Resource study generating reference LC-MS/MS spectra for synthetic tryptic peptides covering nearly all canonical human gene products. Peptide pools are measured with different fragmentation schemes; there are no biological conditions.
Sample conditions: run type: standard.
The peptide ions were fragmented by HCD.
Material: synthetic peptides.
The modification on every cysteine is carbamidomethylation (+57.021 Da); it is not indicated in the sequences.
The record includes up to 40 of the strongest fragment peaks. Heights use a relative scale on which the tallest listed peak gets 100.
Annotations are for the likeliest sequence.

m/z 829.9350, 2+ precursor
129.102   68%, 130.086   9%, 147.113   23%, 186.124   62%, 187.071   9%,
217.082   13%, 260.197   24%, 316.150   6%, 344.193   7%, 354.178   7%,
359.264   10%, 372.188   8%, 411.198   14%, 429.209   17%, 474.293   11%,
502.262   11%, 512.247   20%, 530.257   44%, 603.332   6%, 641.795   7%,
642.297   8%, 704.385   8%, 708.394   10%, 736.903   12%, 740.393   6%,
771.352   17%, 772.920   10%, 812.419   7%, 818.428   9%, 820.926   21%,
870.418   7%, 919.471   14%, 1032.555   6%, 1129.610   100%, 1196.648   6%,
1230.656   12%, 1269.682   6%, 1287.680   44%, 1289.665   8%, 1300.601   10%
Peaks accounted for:
1129.610	y10
129.102	y1-H2O
186.124	GK internal
1287.680	y12
530.257	b6
260.197	y2
147.113	y1
820.926	precursor-H2O^2
512.247	b6-H2O
429.209	b5
919.471	y8
411.198	b5-H2O
1230.656	y11
736.903	y14^2
502.262	a6
474.293	y4
359.264	y3
708.394	y13^2
1300.601	b13
818.428	y7
130.086	y1-NH3
187.071	b2
372.188	b4
704.385	y6
642.297	b13-NH3^2
354.178	b4-H2O
344.193	a4
641.795	b13-H2O^2
740.393	b8
1032.555	y9
603.332	y5
Possible identities:
#1 DAGKGTPLTNTEDVLK, probability 99%
PTMs: none
Share of listed intensity explained: 89%
Bonds covered: 14 of 15
Measured neutral mass: 1657.855 Da
Order not shown by the fragments: D1-A2